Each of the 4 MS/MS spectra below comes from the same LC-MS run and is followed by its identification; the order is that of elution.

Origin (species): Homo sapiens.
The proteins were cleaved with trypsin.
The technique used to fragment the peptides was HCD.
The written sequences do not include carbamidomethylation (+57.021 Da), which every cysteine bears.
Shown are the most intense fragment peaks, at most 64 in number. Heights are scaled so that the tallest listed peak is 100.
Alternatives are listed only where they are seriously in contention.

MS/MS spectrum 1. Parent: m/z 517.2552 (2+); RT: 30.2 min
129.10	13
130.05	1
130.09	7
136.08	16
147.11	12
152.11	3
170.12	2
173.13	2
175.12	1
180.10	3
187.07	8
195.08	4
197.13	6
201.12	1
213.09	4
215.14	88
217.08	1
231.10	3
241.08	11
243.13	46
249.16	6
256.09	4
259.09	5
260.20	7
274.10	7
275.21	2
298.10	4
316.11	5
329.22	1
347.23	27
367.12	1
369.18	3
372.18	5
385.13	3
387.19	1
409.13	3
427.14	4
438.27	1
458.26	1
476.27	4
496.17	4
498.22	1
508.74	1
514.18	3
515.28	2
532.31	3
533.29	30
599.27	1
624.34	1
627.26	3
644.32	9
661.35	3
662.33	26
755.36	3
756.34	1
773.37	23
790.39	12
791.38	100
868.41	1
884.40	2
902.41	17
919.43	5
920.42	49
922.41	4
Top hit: LEEEGQ(deam)SLK - near certain
Mods: deamidation on Q6 | Error: -1.6 ppm | Bond coverage: 8 of 8 | Protein: Glial fibrillary acidic protein (GFAP, P14136) | Position in protein: 331-339 | Observed mass: 1032.496 Da | Residues the ladder does not order: none
Annotated peaks:
y1 +K: 147.11
y2 +L: 260.20
y3 +S: 347.23
y4 +Q(deam): 476.27
y5 +G: 533.29
y6 +E: 662.33
y7 +E: 791.38
y8 +E: 920.42
b2 +LE: 243.13
b3 +E: 372.18
y1-H2O: 129.10
y1-NH3: 130.09
y3-H2O: 329.22
y4-H2O: 458.26
y5-H2O: 515.28
y6-H2O: 644.32
y7-H2O: 773.37
y7-H2O(2+): 387.19
y8-H2O: 902.41
a2: 215.14
p-NH3(2+): 508.74
internal-SL-CO: 173.13
internal-EG: 187.07
internal-SL: 201.12
internal-Q(deam)S: 217.08
internal-EE-CO: 231.10
internal-EE-H2O: 241.08
internal-GQ(deam)S-H2O: 256.09
internal-EE: 259.09
internal-GQ(deam)S: 274.10
internal-EEG-H2O: 298.10
internal-EEG: 316.11

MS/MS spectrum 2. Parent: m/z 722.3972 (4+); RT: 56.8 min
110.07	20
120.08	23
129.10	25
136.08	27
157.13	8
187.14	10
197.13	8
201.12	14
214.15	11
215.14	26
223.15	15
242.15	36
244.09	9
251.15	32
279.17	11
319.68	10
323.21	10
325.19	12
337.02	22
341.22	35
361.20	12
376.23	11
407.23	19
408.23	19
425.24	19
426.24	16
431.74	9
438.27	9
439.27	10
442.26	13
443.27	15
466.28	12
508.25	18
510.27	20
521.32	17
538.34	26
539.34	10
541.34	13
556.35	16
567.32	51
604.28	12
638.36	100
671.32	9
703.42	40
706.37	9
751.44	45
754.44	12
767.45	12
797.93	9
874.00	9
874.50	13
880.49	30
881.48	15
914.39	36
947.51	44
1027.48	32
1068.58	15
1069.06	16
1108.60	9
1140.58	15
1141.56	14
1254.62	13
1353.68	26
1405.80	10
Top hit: HLQEYQDLLNVKLALDIEIATYRK - near certain
Mods: none | Error: -1.9 ppm | Bond coverage: 17 of 23 | Protein: Glial fibrillary acidic protein (GFAP, P14136) | Position in protein: 345-368 | Observed mass: 2885.560 Da | Residues the ladder does not order: H1-L2, Q3-E4, Q6-D7, A14-L15, Y22-K24
Annotated peaks:
y3 +YRK: 466.28
y4 +T: 567.32
y5 +A: 638.36
y5(2+): 319.68
y6 +I: 751.44
y6(2+): 376.23
y7 +E: 880.49
y9 +DI: 1108.60
y12 +LAL: 1405.80
y12(2+): 703.42
y13(2+) +K: 767.45
y15(2+) +NV: 874.00
b2 +HL: 251.15
b4 +QE: 508.25
b5 +Y: 671.32
b7 +QD: 914.39
b8 +L: 1027.48
b9 +L: 1140.58
b10 +N: 1254.62
b11 +V: 1353.68
b13(2+) +KL: 797.93
b16(2+) +ALD: 947.51
b18(2+) +IE: 1068.58
y1-H2O: 129.10
y7-H2O(2+): 431.74
b3-H2O: 361.20
b15-NH3(2+): 881.48
a2: 223.15
internal-LQ-CO: 214.15
internal-LQ: 242.15
internal-QD: 244.09
internal-LLN: 341.22
imm H: 110.07
imm Y: 136.08
y15(2+)+i: 874.50

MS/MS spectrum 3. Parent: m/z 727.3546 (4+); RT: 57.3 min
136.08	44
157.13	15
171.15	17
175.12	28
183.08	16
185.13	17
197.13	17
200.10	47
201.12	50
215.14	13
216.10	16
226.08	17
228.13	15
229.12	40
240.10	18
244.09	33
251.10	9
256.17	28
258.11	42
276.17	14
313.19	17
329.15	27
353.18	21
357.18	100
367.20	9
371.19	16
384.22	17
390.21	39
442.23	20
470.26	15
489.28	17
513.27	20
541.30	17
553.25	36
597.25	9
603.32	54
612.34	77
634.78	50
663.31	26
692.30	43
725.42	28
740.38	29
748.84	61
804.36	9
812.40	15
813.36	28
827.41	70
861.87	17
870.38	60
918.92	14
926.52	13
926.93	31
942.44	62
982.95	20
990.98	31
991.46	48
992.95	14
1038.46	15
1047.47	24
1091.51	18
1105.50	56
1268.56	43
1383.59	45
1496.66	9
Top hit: VEQIAAIAQELNELDYYDSHNVNTR with an M+1 precursor - very likely
Mods: none | Bond coverage: 21 of 24 | Protein: Alpha-actinin-4 (ACTN4, O43707) | Position in protein: 470-494 | Observed mass: 2905.389 Da (M+1 peak) | Residues the ladder does not order: V1-E2, A8-E10
Annotated peaks:
y1 +R: 175.12
y2 +T: 276.17
y3 +N: 390.21
y4 +V: 489.28
y5 +N: 603.32
y6 +H: 740.38
y7 +S: 827.41
y8 +D: 942.44
y9 +Y: 1105.50
y9(2+): 553.25
y10 +Y: 1268.56
y10(2+): 634.78
y11 +D: 1383.59
y11(2+): 692.30
y12 +L: 1496.66
y12(2+): 748.84
y13(2+) +E: 813.36
y14(2+) +N: 870.38
y15(2+) +L: 926.93
b2 +VE: 229.12
b3 +Q: 357.18
b4 +I: 470.26
b5 +A: 541.30
b6 +A: 612.34
b7 +I: 725.42
y13-H2O(2+): 804.36
y14-NH3(2+): 861.87
a2: 201.12
internal-IA-CO: 157.13
internal-IA: 185.13
internal-AQ: 200.10
internal-NT: 216.10
internal-NE-H2O: 226.08
internal-LN: 228.13
internal-EQ-H2O: 240.10
internal-NE: 244.09
internal-IAA: 256.17
internal-EQ: 258.11
internal-QIA: 313.19
internal-AQE: 329.15
internal-EQI-H2O: 353.18
internal-EQI: 371.19
internal-QIAA: 384.22
internal-EQIA: 442.23
imm Y: 136.08

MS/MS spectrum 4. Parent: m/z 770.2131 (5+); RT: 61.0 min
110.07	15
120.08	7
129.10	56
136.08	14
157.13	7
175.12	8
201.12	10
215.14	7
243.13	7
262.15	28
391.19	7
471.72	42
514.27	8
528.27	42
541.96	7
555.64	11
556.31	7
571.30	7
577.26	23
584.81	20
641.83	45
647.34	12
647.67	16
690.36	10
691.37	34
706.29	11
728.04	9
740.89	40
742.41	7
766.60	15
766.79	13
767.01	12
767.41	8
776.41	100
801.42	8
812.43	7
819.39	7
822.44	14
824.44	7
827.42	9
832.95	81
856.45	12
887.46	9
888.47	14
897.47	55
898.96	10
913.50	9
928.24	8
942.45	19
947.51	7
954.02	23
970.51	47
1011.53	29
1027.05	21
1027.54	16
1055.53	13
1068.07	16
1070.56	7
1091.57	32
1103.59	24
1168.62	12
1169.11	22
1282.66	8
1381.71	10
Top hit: HLREYQDLLNVKMALDIEIATYRKLLEGEESR with an M+1 precursor - very likely
Mods: none | Bond coverage: 22 of 31 | Protein: Vimentin (VIM, P08670) | Position in protein: 379-410 | Observed mass: 3846.029 Da (M+1 peak) | Residues the ladder does not order: H1-Q6, Y22-L25, G28-E29
Annotated peaks:
y1 +R: 175.12
y2 +S: 262.15
y3 +E: 391.19
y5 +GE: 577.26
y6 +E: 706.29
y7 +L: 819.39
y11(2+): 690.36
y12(2+) +T: 740.89
y13(2+) +A: 776.41
y14(2+) +I: 832.95
y14(3+): 555.64
y15(2+) +E: 897.47
y16(2+) +I: 954.02
y17(2+) +D: 1011.53
y18(2+) +L: 1068.07
y19(2+) +A: 1103.59
y20(2+) +M: 1169.11
y21(3+) +K: 822.44
b6: 827.42
b7 +D: 942.45
b7(2+): 471.72
b8 +L: 1055.53
b8(2+): 528.27
b9 +L: 1168.62
b9(2+): 584.81
b10 +N: 1282.66
b10(2+): 641.83
b11 +V: 1381.71
b11(2+): 691.37
b14(2+) +KMA: 856.45
b14(3+): 571.30
b16(2+) +LD: 970.51
b16(3+): 647.34
b17(2+) +I: 1027.05
b18(2+) +E: 1091.57
b18(3+): 728.04
y13-H2O(2+): 767.41
y14-NH3(2+): 824.44
y15-H2O(2+): 888.47
b13-NH3(2+): 812.43
p-NH3(5+): 766.60
internal-IE-CO: 215.14
internal-IE: 243.13
imm H: 110.07
imm Y: 136.08
b16(3+)+i: 647.67